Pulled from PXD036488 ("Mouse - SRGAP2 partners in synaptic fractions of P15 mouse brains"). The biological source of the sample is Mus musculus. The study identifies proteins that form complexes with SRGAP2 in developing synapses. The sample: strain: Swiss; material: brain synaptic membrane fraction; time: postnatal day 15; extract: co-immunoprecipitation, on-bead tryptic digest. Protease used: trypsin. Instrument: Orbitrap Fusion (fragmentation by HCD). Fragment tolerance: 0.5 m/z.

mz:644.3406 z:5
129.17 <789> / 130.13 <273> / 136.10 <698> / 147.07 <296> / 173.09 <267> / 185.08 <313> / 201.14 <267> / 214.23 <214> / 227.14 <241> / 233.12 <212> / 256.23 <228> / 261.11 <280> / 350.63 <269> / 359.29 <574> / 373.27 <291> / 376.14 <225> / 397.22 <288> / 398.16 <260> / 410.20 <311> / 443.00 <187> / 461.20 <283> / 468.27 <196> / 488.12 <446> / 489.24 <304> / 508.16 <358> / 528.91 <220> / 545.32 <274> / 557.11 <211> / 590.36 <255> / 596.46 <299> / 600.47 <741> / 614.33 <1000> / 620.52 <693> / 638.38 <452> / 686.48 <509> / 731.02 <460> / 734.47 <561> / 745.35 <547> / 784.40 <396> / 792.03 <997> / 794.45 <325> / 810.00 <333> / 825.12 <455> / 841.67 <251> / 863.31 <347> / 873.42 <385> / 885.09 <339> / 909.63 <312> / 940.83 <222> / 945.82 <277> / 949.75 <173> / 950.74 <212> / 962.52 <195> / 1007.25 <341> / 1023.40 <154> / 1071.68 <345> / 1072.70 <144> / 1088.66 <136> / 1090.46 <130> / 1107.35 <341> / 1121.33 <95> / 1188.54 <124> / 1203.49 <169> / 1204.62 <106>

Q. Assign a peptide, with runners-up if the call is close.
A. KKPDYLPYAEDESVDDLAQQKPRSILAK
Confidence: 0.99
Competing matches: none

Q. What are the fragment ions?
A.
- y1, 147.07
- y7, 784.40
- y11++, 620.52
- y13++, 734.47
- y14++, 792.03
- y15++, 841.67
- y16++, 885.09
- y16+++, 590.36
- y17++, 949.75
- y18++, 1007.25
- y19++, 1071.68
- y20++, 1107.35
- y22+++, 825.12
- b6, 745.35
- b6++, 373.27
- y2-NH3, 201.14
- b5-H2O, 614.33
- b2++ or y1-H2O, 129.17
- y21++ or b10-NH3, 1188.54
- immonium Y, 136.10

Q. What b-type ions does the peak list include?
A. b6.

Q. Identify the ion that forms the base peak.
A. mz=614.33; ion=b5-H2O; description=the first 5 residues (KKPDY), charge 1+ after loss of water